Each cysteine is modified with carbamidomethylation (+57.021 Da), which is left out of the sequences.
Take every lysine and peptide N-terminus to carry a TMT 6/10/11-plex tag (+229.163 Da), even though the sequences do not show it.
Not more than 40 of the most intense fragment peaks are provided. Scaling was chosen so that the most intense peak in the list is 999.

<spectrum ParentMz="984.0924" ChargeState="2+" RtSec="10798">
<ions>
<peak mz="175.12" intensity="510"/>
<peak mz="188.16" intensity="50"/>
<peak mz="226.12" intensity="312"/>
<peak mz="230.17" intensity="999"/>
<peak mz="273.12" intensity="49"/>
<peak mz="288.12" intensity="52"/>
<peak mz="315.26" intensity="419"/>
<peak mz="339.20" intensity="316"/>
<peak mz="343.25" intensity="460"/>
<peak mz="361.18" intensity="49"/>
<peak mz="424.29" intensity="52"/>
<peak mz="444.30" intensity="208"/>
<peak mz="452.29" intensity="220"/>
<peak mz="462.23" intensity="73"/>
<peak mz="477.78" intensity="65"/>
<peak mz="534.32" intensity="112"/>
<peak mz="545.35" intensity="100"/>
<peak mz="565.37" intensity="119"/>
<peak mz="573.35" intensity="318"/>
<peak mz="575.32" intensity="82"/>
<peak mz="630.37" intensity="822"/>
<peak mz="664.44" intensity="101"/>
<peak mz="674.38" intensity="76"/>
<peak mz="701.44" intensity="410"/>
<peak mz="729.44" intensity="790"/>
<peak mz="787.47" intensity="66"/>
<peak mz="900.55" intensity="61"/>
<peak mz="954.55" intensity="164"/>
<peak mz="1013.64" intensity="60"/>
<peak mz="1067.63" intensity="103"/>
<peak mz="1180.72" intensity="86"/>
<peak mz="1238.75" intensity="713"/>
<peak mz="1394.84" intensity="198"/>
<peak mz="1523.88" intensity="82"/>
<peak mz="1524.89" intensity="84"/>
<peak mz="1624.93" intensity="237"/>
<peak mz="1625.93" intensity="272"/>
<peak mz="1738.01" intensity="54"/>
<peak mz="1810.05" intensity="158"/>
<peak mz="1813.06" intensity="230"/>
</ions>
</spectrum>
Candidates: {"ITEGVPQLLIVLTADR": 0.99}
Modified residues: only the fixed ones
Elemental formula: C86[13C]4H156N21[15N]O26
Calculated monoisotopic mass: 1966.1666 Da
Intensity explained: 92%
Source protein: Collagen alpha-3(VI) chain (COL6A3, P12111)
Organism: Homo sapiens
Observed mass: 1966.170 Da
Order taken from the database: P6-Q7, A14-D15
Annotated peaks:
175.12 y1
226.12 internal-PQ
230.17 whole tag
273.12 y2-17
288.12 internal-TEG
315.26 a1
339.20 internal-PQL
343.25 b1
361.18 y3
444.30 b2
452.29 internal-PQLL
462.23 y4
545.35 a3
565.37 internal-PQLLI
573.35 b3
575.32 y5
630.37 b4
664.44 internal-PQLLIV
674.38 y6
701.44 a5
729.44 b5
787.47 y7
900.55 y8
954.55 b7
1013.64 y9
1067.63 b8
1180.72 b9
1238.75 y11
1394.84 y13
1523.88 y14
1524.89 y14 isotope
1624.93 y15
1625.93 y15 isotope

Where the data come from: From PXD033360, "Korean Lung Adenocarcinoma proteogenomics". The specimen is from Homo sapiens. Conditions of this sample: material: lung tissue; clinical group: never-smoker lung adenocarcinoma without EGFR or ALK alteration; extract: tryptic peptides, high-pH reversed-phase fraction, global proteome; fraction: 19. Proteins were digested with trypsin. For these measurements the instrument was Q Exactive and fragmentation was done by HCD.